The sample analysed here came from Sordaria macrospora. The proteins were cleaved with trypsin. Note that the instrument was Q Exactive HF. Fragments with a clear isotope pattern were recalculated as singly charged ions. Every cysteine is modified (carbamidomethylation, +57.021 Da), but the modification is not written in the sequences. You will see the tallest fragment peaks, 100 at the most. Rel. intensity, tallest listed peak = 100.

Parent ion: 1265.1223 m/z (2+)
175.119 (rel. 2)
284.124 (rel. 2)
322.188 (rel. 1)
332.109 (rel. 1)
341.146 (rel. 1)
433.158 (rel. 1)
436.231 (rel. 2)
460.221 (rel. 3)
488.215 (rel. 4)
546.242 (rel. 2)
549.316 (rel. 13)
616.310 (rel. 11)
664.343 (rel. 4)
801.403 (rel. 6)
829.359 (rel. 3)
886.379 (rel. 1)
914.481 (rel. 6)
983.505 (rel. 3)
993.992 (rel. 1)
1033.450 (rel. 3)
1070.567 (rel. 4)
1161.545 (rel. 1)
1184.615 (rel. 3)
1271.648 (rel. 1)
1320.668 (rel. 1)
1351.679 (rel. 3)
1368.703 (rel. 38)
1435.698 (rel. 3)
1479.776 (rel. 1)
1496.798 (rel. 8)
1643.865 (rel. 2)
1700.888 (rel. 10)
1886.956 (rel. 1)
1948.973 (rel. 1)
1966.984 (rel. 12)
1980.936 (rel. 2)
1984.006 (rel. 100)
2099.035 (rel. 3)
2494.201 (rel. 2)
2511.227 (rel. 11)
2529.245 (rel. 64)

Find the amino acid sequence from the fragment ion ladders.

The precursor is at m/z 1265.1223, its charge is 2+, and its neutral mass is 2528.230 Da.

We read the y series from the C-terminus, starting from water plus a proton (19.018):
y1 175.119: +156.101 = R
y2 322.188: +147.069 = F
y3 436.231: +114.043 = N
y4 549.316: +113.085 = L/I
y5 664.343: +115.027 = D
y6 801.403: +137.060 = H
y7 914.481: +113.078 = L/I
y? 1070.567: +156.086 = a gap consistent with R, or G + V
y? 1184.615: +114.048 = N
y? 1271.648: +87.033 = S
y? 1368.703: +97.055 = P
y? 1496.798: +128.095 = K
y? 1643.865: +147.067 = F
y? 1700.888: +57.023 = G
y? 1886.956: +186.068 = a gap consistent with W, or A + D, or E + G
y? 1984.006: +97.050 = P
y? 2099.035: +115.029 = D
Going from the last y ion to the whole peptide (MH+): 430.20 = an unresolved gap

Reading from the N-terminal end, the b series starts at a proton (1.007):
b? 546.242: +545.235 = an unresolved gap
b? 829.359: +283.117 = a gap consistent with P + W
b? 886.379: +57.020 = G
b? 1033.450: +147.071 = F
b? 1161.545: +128.095 = K
b? 1980.936: +819.391 = an unresolved gap

What the steps support is <gap 430.20>DP<gap 186.068>GFKPSN<gap 156.086>LHDLNFR; they leave the rest open. L = Leu or Ile.

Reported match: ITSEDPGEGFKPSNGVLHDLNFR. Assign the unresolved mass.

430.20 Da is ITSE, whose residues add up to 430.206.
186.068 Da is GE, whose residues add up to 186.064.
156.086 Da is GV, whose residues add up to 156.090.
Whole peptide: calculated 2528.230 Da, measured 2528.230.

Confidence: 99%
Assigned peaks: 175.119 [y(1)] | 284.124 [int. PGE] | 322.188 [y(2)] | 332.109 [int. SED] | 341.146 [int. PGEG] | 433.158 [int. TSED] | 436.231 [y(3)] | 488.215 [int. PGEGF] | 546.242 [b(5)] | 549.316 [y(4)] | 616.310 [int. PGEGFK] | 664.343 [y(5)] | 801.403 [y(6)] | 829.359 [b(8)] | 886.379 [b(9)] | 914.481 [y(7)] | 983.505 [y(18)-H2O++] | 1033.450 [b(10)] | 1070.567 [y(9)] | 1161.545 [b(11)] | 1184.615 [y(10)] | 1271.648 [y(11)] | 1351.679 [y(12)-NH3] | 1368.703 [y(12)] | 1479.776 [y(13)-NH3] | 1496.798 [y(13)] | 1643.865 [y(14)] | 1700.888 [y(15)] | 1886.956 [y(17)] | 1966.984 [y(18)-NH3] | 1980.936 [b(19)] | 1984.006 [y(18)] | 2099.035 [y(19)] | 2529.245 [prec]